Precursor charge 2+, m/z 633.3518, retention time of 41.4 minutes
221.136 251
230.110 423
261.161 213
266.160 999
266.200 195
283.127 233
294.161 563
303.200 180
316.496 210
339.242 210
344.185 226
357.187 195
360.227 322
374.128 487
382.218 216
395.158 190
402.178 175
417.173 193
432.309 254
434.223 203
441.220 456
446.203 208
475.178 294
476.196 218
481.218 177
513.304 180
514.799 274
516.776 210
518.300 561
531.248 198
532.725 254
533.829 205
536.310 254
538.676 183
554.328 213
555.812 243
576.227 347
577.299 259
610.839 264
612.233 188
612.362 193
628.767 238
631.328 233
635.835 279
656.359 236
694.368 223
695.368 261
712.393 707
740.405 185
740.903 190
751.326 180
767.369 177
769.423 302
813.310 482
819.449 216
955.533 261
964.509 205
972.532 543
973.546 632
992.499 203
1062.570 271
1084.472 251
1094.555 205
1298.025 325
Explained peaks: y3 (303.200), y4 (360.227), y6 (554.328), y8 (712.393), y10 (972.532), y11(2+) (536.310), b2 (294.161), b3 (441.220), b10 (1062.570), y8-NH3 (695.368), y10-NH3 (955.533), b6-H2O (694.368), a2 (266.160)
Possible peptides:
1) [+57.0215]-HVFLTGPPGVGK (65%)
2) H[+57.0215]VFLTGPPGVGK (15%)
3) something unlisted (20%)
The peaks do not settle the modification site.
Protein match: Cancer-related nucleoside-triphosphatase (NTPCR, Q9BSD7)
Protein's organism: Homo sapiens

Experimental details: The sample is from Homo sapiens. Recorded for this sample: strain: FreeStyle 293-F; material: cells; treatment: GIP (1-42); dose: 1 µM; time: 10 min. enzyme=trypsin.